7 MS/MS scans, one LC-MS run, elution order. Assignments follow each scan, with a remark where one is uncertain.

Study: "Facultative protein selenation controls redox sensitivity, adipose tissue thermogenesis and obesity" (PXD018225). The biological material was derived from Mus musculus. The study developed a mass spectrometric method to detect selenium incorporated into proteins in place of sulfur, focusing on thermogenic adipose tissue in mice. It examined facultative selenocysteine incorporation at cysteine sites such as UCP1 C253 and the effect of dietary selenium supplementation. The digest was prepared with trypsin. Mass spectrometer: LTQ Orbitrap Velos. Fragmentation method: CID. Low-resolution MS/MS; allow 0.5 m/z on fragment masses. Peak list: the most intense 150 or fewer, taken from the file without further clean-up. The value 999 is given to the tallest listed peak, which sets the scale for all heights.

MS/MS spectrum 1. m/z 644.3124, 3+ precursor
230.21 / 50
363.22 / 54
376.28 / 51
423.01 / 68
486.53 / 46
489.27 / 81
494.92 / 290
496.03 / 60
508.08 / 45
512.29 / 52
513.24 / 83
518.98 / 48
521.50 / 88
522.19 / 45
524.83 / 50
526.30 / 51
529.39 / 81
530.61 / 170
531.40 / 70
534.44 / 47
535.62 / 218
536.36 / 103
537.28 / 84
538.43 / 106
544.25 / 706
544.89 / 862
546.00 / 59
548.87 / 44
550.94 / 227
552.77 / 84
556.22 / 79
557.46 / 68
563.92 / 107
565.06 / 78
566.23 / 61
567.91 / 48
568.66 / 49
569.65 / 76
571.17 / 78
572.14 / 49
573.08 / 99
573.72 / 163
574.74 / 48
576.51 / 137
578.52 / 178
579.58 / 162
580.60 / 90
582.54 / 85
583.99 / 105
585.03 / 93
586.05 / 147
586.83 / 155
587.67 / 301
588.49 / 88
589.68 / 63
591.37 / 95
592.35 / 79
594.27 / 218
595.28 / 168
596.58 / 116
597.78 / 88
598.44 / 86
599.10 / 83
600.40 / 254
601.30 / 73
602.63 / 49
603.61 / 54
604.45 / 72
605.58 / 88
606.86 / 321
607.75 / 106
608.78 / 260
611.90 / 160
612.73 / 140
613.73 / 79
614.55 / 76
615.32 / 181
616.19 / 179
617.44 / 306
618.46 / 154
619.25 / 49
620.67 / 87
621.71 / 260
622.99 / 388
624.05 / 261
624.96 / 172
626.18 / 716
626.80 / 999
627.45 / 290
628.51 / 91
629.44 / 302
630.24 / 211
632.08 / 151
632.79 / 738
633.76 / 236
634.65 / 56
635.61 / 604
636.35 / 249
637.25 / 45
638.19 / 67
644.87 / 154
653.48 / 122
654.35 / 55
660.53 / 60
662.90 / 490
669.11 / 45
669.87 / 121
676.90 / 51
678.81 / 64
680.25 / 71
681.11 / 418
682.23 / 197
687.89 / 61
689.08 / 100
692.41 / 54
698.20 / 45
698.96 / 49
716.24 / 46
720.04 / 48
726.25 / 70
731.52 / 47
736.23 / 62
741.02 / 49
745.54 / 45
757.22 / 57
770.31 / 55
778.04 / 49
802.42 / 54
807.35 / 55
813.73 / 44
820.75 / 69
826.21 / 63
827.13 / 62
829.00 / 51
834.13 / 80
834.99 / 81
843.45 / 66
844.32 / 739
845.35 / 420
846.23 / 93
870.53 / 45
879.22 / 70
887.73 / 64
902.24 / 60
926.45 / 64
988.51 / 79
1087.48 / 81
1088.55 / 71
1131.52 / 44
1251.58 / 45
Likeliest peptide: [TMT6plex]-STASPSNNVYSGGSM[Oxidation]AR 0.90
Taxon: Mus musculus
Residues the ladder does not order: S1-A3, S4-N7, G12-R17
Annotation: b3 at 489.27; b8^2 at 494.92; y10^2 at 529.39; b9^2 at 544.25; y6 at 594.27; b10^2 at 626.18; y7 at 681.11; y7 M+1 at 682.23; y8 at 844.32; y8 M+1 at 845.35; b8 at 988.51; b9 at 1087.48; b9 M+1 at 1088.55

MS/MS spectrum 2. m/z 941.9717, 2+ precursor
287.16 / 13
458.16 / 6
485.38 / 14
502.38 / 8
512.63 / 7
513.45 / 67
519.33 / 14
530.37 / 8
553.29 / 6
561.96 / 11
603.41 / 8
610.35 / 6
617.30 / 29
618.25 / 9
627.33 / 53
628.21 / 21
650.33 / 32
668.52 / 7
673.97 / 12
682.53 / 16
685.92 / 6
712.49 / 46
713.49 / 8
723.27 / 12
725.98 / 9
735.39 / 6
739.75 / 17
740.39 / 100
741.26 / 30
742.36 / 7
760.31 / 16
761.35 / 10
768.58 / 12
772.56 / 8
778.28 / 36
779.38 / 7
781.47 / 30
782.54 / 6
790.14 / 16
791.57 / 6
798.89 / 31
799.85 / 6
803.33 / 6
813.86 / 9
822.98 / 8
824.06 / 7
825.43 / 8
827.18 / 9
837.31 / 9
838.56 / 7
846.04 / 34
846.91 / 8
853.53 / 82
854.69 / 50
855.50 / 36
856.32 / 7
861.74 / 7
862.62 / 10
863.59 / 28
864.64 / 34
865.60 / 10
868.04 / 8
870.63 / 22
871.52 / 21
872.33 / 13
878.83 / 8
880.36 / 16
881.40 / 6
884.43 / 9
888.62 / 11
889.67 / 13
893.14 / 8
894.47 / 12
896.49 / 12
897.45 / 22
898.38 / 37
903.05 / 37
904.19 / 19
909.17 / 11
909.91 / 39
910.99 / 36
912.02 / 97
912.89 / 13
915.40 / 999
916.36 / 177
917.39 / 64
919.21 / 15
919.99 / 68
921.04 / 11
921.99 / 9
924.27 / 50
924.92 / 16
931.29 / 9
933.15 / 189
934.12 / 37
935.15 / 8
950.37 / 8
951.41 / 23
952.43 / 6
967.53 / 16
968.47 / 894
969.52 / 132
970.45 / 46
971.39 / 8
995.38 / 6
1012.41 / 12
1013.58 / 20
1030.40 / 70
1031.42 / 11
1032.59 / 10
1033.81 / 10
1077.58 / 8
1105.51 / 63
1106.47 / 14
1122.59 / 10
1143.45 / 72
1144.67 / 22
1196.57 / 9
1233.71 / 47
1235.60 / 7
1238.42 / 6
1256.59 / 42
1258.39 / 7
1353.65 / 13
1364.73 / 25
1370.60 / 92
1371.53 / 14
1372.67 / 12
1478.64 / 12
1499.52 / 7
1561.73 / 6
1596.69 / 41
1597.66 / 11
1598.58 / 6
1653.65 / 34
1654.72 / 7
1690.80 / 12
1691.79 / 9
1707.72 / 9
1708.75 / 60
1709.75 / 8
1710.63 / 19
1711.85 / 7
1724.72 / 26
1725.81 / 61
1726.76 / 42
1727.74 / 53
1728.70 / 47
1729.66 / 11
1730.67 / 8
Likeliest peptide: [TMT6plex]-GPENLLDHQMNTER 0.99
Taxon: Mus musculus
Residues the ladder does not order: P2-E3, N11-E13
Annotation: b9^2 at 617.30; b4 at 627.33; b4 M+1 at 628.21; y5 at 650.33; a5 at 712.49; b5 at 740.39; b5 M+1 at 741.26; y6 at 778.28; y6 M+1 at 779.38; y13^2 at 798.89; b6 at 853.53; b6 M+1 at 854.69; y7-H2O at 897.45; y7-NH3 at 898.38; y7 at 915.40; y7 M+1 at 916.36; p-H2O^2 at 933.15; b7-NH3 at 951.41; b7-NH3 M+1 at 952.43; b7 at 968.47; b7 M+1 at 969.52; y8 at 1030.40; y8 M+1 at 1031.42; b8 at 1105.51; b8 M+1 at 1106.47; y9 at 1143.45; b9 at 1233.71; y10 at 1256.59; b10 at 1364.73; y11 at 1370.60; y11 M+1 at 1371.53; y13 at 1596.69; y13 M+1 at 1597.66; b13 at 1708.75; b13 M+1 at 1709.75

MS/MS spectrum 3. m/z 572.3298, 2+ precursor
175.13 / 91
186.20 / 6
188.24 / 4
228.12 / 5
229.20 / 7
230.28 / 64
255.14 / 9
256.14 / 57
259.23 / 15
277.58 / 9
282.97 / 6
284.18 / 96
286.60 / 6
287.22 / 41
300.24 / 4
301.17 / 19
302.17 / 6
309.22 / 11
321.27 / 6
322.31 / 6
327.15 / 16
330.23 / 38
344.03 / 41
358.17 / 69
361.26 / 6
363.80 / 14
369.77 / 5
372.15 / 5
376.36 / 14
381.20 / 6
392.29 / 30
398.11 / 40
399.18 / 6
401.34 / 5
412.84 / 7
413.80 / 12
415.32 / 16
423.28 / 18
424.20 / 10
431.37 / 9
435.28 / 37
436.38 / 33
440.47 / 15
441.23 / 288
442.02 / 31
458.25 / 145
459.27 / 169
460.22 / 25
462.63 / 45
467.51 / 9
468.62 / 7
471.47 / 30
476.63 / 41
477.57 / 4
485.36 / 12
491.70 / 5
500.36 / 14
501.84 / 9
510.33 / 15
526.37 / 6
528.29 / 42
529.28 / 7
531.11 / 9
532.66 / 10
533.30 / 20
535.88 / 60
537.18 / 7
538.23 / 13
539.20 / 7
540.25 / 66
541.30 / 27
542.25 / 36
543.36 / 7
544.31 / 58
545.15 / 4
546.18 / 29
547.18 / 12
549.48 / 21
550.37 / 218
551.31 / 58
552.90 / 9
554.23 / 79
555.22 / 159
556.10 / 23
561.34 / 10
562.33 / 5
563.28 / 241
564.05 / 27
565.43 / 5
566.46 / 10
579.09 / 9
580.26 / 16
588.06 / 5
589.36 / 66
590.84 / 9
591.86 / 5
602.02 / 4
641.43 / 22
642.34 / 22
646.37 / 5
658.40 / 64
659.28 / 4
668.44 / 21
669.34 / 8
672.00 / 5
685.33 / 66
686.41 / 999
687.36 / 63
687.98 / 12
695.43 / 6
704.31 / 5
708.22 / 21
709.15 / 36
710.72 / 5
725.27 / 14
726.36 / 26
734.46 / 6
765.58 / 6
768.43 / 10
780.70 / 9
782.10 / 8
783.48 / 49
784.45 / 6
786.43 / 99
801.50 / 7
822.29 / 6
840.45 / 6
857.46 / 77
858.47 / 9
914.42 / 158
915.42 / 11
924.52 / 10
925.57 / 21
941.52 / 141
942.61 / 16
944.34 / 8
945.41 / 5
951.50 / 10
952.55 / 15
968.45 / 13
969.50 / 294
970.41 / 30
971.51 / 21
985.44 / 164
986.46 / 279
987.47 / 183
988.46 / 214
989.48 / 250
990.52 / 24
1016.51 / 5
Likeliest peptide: [TMT6plex]-GATLNPWR 0.99
Taxon: Mus musculus
Residues the ladder does not order: L4-N5
Annotation: y1 at 175.13; b1 at 287.22; a2 at 330.23; b2 at 358.17; b3-H2O or y3-NH3 at 441.23; y3 at 458.25; b3 at 459.27; b3 M+1 at 460.22; a4 at 544.31; y4-NH3 at 555.22; y4-NH3 M+1 at 556.10; p-H2O^2 at 563.28; a5 at 658.40; y5 at 685.33; b5 at 686.41; b5 M+1 at 687.36; b6 at 783.48; b6 M+1 at 784.45; y6 at 786.43; y7 at 857.46; y7 M+1 at 858.47; a7 at 941.52; b7 at 969.50; b7 M+1 at 970.41

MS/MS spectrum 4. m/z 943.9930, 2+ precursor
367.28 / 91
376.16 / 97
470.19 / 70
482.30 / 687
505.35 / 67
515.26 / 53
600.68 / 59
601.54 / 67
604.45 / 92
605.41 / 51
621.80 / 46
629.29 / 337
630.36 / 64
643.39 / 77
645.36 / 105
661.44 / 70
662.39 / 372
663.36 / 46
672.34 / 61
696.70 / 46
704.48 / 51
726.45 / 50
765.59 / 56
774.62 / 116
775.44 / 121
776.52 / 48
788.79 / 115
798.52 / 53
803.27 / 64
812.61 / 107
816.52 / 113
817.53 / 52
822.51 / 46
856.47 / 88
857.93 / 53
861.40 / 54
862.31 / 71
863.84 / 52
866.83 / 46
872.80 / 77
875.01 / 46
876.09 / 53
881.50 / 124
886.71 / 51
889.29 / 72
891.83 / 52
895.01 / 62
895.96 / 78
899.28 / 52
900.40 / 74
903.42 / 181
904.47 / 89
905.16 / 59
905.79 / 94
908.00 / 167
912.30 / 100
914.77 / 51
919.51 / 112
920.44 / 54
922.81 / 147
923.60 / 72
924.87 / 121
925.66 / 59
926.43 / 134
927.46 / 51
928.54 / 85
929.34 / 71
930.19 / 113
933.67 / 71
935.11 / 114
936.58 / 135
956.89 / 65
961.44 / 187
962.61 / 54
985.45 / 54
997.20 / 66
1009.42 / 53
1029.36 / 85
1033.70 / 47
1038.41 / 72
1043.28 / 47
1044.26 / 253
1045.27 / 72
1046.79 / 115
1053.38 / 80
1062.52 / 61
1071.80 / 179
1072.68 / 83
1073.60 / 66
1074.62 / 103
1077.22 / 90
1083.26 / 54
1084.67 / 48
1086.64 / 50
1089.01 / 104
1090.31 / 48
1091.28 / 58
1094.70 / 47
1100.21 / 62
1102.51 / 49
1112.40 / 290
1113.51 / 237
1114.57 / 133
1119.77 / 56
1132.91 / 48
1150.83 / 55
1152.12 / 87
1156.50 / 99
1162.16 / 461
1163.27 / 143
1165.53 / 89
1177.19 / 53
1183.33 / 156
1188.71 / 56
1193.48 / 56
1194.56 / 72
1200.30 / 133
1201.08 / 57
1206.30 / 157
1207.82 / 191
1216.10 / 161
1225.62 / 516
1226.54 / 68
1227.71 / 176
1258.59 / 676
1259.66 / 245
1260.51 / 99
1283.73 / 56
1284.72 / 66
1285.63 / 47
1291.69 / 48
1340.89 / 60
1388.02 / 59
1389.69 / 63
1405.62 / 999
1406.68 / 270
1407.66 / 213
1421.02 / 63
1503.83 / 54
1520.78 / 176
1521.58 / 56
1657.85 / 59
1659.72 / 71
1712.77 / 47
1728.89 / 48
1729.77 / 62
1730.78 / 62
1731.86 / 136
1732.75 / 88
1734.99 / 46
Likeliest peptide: [TMT6plex]-HDFPAEWIPATFAR 0.99
Taxon: Mus musculus
Residues the ladder does not order: A5-E6, P9-A13
Annotation: b1 at 367.28; y3-NH3 at 376.16; b2 at 482.30; b3 at 629.29; b3 M+1 at 630.36; y6-NH3 at 645.36; y6 at 662.39; y6 M+1 at 663.36; b4 at 726.45; y7 at 775.44; y7 M+1 at 776.52; b6 at 926.43; b6 M+1 at 927.46; p-H2O^2 at 935.11; y8 at 961.44; y8 M+1 at 962.61; b7 at 1112.40; b7 M+1 at 1113.51; b8 at 1225.62; b8 M+1 at 1226.54; y11 at 1258.59; y11 M+1 at 1259.66; y12 at 1405.62; y12 M+1 at 1406.68; y13 at 1520.78; y13 M+1 at 1521.58; b13 at 1712.77

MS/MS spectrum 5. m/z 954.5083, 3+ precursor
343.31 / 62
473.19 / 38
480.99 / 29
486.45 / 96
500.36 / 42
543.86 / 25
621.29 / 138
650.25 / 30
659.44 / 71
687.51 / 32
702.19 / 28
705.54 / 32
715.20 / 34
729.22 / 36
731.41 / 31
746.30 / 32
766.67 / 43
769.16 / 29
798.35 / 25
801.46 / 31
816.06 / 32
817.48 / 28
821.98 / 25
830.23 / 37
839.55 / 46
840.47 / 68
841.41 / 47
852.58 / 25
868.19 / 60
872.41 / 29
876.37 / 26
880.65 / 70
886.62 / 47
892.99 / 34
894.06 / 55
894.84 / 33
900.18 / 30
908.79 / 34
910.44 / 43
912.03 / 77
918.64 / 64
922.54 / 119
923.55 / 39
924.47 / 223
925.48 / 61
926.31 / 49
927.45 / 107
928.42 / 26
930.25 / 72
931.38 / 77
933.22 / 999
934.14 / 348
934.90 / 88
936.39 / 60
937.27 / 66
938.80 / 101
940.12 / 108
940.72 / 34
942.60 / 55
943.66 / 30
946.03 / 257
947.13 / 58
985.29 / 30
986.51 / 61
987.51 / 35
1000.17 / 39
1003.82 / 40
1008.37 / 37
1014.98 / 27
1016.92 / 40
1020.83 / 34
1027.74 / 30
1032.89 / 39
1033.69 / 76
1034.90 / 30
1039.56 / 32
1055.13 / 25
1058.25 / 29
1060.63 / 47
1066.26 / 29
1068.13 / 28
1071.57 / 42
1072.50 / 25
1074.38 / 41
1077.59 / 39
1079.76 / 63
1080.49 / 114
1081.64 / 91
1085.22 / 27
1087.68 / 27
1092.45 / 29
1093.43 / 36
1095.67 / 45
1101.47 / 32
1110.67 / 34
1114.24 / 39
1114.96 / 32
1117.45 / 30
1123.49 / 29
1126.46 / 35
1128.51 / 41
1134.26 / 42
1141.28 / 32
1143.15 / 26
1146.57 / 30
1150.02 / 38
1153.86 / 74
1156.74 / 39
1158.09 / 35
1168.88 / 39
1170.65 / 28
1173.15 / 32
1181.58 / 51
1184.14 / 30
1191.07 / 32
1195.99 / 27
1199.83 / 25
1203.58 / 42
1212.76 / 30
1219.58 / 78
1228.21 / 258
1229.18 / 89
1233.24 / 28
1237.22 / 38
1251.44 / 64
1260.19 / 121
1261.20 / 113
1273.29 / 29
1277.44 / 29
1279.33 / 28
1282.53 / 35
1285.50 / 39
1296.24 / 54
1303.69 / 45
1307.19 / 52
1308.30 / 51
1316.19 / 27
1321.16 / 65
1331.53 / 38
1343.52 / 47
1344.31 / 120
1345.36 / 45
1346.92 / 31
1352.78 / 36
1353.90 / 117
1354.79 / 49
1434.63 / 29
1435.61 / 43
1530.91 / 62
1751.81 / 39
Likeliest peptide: [TMT6plex]-IPM[Oxidation]DIMEQQPFLSDNK[TMT6plex]PLDR 0.75; alternatively [TMT6plex]-IPMDIM[Oxidation]EQQPFLSDNK[TMT6plex]PLDR 0.15
Taxon: Mus musculus
Annotation under the best match: b1 at 343.31; y6^2 at 486.45; y4 at 500.36; b14^2 at 946.03; y16^2 at 1080.49; b8 at 1203.58; y19^2 at 1260.19; b19^2 at 1344.31; y11 at 1530.91

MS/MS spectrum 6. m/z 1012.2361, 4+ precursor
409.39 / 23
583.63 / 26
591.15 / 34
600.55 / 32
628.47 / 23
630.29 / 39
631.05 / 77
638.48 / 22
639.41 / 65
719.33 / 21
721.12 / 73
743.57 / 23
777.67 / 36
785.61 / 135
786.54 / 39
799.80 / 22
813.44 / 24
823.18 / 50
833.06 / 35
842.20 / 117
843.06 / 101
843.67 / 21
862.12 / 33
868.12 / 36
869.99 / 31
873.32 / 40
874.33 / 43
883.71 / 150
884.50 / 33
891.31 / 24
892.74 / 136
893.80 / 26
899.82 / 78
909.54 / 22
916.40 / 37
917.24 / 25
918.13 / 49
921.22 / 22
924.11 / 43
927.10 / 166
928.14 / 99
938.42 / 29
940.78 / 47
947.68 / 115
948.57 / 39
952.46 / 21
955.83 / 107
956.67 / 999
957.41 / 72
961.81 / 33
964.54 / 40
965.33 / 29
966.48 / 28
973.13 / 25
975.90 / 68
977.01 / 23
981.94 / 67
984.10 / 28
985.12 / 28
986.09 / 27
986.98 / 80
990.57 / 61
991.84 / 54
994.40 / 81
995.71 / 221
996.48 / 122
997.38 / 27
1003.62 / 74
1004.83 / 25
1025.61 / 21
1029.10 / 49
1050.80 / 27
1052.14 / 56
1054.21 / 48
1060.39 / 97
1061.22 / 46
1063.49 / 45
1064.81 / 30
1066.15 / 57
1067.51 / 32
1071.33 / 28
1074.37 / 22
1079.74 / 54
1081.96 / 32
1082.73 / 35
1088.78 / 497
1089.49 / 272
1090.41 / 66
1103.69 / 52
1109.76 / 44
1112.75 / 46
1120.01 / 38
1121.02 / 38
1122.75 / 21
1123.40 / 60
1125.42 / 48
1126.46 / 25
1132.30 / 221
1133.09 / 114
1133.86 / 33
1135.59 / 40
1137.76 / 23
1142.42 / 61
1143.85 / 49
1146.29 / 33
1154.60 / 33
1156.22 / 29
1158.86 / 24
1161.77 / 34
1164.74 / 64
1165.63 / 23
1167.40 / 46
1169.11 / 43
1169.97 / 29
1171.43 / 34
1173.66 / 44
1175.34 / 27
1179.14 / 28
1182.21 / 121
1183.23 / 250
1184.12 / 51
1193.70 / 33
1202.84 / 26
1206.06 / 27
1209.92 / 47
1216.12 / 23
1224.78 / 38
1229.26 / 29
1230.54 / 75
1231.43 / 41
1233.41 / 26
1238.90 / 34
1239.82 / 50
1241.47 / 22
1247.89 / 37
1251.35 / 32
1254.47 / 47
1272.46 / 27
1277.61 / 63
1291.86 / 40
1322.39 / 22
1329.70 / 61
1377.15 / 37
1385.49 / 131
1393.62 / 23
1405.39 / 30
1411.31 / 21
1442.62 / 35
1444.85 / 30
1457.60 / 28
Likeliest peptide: [TMT6plex]-SGQNNSVFTLYELTSGEDTEDEEFHGLDEATLLR 0.90
Taxon: Mus musculus
Residues the ladder does not order: S1-V7, T9-L10, Y11-E12, D18-R34
Annotation: b12^2 at 785.61; b13^2 at 842.20; b14^2 at 892.74; b7 at 916.40; b7 M+1 at 917.24; y17^2 at 995.71; y18^2 at 1060.39; b8 at 1063.49; y19^2 at 1088.78; y20^2 at 1132.30; b10 at 1277.61; y24^2 at 1385.49

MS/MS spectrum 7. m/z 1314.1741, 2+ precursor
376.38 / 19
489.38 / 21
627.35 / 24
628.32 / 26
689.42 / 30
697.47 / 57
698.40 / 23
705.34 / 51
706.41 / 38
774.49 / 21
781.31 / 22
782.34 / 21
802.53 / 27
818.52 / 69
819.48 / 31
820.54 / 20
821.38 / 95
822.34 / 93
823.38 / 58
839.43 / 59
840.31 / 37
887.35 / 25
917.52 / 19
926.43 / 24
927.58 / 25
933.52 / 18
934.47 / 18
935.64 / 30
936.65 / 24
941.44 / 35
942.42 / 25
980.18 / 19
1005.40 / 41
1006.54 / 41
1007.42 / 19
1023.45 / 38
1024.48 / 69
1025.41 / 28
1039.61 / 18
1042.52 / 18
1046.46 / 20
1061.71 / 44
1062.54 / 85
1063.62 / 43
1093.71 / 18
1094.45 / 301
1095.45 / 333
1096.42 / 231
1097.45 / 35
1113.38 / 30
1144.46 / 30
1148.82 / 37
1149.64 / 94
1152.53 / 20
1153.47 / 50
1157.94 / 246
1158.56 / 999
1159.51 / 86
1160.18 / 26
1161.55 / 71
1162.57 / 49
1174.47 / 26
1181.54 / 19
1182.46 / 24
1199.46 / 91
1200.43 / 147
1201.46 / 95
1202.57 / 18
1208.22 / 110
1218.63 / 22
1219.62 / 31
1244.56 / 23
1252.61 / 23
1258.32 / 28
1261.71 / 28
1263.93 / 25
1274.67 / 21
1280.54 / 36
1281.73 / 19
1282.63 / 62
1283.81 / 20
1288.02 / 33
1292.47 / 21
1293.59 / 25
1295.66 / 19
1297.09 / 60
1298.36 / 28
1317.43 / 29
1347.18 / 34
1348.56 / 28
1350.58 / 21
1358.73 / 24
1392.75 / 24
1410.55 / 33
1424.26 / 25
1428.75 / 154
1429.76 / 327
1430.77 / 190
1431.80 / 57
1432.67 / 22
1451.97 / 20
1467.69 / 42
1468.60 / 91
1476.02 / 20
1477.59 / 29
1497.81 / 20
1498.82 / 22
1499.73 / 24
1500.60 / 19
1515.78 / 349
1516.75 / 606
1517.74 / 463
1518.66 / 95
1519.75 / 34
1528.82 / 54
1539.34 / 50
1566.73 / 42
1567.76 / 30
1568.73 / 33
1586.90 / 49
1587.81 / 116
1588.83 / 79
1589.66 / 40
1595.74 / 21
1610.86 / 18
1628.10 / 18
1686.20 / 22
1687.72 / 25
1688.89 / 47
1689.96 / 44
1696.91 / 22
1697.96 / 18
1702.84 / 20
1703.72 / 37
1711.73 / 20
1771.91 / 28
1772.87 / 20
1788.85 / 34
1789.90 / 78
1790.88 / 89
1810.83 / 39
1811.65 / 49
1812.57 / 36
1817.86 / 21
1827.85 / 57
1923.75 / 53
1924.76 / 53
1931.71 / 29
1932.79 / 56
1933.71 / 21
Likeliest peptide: [TMT6plex]-NSEQIMEVGEELINDYASK[TMT6plex] 0.65
Annotation: y4 at 697.47; y4 M+1 at 698.40; y6 at 926.43; y7 at 1039.61; y8 at 1152.53; b9-H2O at 1199.46; b9-NH3 at 1200.43; b9-NH3 M+1 at 1201.46; y10-H2O at 1392.75; y11 at 1467.69; y12 at 1566.73; y12 M+1 at 1567.76